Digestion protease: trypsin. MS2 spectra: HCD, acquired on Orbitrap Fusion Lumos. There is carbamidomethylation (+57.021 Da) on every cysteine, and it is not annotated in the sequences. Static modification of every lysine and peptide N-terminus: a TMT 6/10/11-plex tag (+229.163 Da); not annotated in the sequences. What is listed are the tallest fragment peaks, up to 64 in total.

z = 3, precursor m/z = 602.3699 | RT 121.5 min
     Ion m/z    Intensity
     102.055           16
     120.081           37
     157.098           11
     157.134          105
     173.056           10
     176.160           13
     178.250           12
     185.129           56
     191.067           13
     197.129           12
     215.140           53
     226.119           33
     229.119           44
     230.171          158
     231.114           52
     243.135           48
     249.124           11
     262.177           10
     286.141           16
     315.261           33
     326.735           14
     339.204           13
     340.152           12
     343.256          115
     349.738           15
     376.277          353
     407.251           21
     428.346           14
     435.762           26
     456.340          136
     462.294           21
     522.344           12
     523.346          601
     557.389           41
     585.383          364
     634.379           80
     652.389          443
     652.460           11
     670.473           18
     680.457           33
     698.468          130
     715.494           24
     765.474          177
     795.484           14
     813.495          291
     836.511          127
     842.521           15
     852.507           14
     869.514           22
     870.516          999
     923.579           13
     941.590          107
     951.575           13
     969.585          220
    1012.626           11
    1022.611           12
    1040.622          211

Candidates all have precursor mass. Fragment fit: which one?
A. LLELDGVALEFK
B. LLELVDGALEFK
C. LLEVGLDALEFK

Final answer: A, LLELDGVALEFK. b and y ions matched in the spectrum: 14 for A, 12 for B and 11 for C.

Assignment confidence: 99%
Fragment assignments:
870.516 b6
523.346 y2
652.389 y3
585.383 b3
376.277 y1
813.495 b5
969.585 b7
1040.622 b8
765.474 y4
230.171 cleaved tag
456.340 b2
698.468 b4
836.511 y5
343.256 b1
941.590 a7
157.134 internal AL-CO
634.379 y3-H2O
185.129 internal AL
215.140 internal LE-CO
243.135 internal LE
229.119 internal LD
557.389 a3
120.081 imm F
680.457 b4-H2O
315.261 a1
670.473 a4
286.141 internal LDG
102.055 imm E
842.521 a6
428.346 a2
795.484 b5-H2O
852.507 b6-H2O
951.575 b7-H2O
1022.611 b8-H2O
157.098 internal GV
1012.626 a8
173.056 internal DG
262.177 y2++